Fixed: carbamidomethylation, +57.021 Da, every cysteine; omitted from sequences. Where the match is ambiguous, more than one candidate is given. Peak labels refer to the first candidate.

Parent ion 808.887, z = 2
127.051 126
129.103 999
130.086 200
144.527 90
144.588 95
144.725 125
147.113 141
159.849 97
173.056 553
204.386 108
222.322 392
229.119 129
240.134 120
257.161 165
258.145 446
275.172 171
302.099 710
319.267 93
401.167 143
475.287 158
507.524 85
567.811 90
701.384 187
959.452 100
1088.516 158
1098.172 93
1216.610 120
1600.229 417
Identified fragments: y1 (147.113); y2 (275.172); y4 (475.287); y6 (701.384); y9 (1088.516); y10 (1216.610); b2 (173.056); b3 (302.099); b4 (401.167); y1-H2O (129.103); y1-NH3 (130.086); y2-H2O (257.161); y2-NH3 (258.145); internal EV (229.119)
Peptide matches:
1) GDEVKEEEPESIQK, 99%
Calculated mass: 1615.7577 Da
Share of listed intensity explained: 68%
Bonds covered: 8 of 13

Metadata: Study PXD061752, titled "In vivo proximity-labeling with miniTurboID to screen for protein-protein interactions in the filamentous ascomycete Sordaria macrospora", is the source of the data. The sample under study is from Sordaria macrospora. Conditions of this sample: material: mycelium, biotin affinity-enriched proteins; medium: Biomalt maize medium. Proteins were subjected to digestion with trypsin. Spectra were acquired on Q Exactive HF. Note that fragments of known charge are reported as if singly charged.